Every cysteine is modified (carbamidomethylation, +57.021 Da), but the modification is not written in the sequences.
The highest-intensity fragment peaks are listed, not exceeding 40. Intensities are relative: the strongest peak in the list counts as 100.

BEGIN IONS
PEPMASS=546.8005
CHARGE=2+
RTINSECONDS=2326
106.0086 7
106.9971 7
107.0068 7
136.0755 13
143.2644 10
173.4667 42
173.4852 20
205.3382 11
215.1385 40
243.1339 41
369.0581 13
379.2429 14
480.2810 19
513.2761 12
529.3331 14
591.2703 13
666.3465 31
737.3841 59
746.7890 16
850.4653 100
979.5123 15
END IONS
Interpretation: LELAADGLYK
Est. probability: 0.99
Modified residues: none
Chemical formula: C50H81N11O16
Precursor error: +0.2 ppm
Cleavages seen: 5 of 9
Protein match: Pyruvate dehydrogenase E1 component subunit alpha (pda1, B6JZG7)
Position in protein: 93-102
Species: Schizosaccharomyces japonicus
Precursor neutral mass: 1091.586 Da
Ions assigned:
y4	480.2810
y6	666.3465
y7	737.3841
y8	850.4653
y9	979.5123
b2	243.1339
a2	215.1385
immonium Y	136.0755

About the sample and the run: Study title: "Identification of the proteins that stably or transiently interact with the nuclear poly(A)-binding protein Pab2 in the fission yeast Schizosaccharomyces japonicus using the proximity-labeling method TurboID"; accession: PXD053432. Species: Schizosaccharomyces japonicus. The sample: material: vegetative cells; genotype: parental strain (untagged); treatment: no bait (parental control); extract: streptavidin enrichment of biotinylated proteins. Proteins were subjected to digestion with trypsin. These are HCD spectra acquired on Orbitrap Fusion.